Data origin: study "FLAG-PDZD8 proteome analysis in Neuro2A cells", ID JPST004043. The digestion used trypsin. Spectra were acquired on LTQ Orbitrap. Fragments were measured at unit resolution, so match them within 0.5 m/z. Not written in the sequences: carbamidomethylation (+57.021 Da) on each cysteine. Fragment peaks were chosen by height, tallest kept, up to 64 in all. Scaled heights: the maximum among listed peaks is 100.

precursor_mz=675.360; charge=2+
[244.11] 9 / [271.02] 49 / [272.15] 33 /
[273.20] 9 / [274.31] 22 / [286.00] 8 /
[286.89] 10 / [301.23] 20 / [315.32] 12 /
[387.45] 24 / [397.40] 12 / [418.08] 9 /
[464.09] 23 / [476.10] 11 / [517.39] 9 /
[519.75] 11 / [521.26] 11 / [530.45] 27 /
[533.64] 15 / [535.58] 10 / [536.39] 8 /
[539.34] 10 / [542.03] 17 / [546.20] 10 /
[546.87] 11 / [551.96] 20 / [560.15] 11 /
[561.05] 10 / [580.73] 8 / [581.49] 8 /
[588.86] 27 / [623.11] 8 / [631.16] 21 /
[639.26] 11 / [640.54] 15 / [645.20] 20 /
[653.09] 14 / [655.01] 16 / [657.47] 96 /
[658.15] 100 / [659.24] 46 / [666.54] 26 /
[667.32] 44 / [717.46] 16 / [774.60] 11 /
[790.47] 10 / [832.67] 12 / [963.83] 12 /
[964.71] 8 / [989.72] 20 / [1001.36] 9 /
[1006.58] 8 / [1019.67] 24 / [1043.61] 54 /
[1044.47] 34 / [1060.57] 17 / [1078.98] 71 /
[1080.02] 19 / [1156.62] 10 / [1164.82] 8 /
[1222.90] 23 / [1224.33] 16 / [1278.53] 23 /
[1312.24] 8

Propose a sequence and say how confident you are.
RDDRGPPQRPR (0.95)

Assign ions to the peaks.
963.83 → y8
1078.98 → y9 +D
387.45 → b3 +RDD
666.54 → parent-H2O(2+)
964.71 → y8 M+1
1080.02 → y9 M+1

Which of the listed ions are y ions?
y8 and y9.

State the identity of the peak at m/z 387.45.
Peak at m/z 387.45, assigned b3: the first 3 residues (RDD), charge 1+.

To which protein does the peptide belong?
Eukaryotic translation initiation factor 4B (Eif4b, Q8BGD9), residues 323 to 333.

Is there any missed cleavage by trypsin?
2, namely after R1 and R4.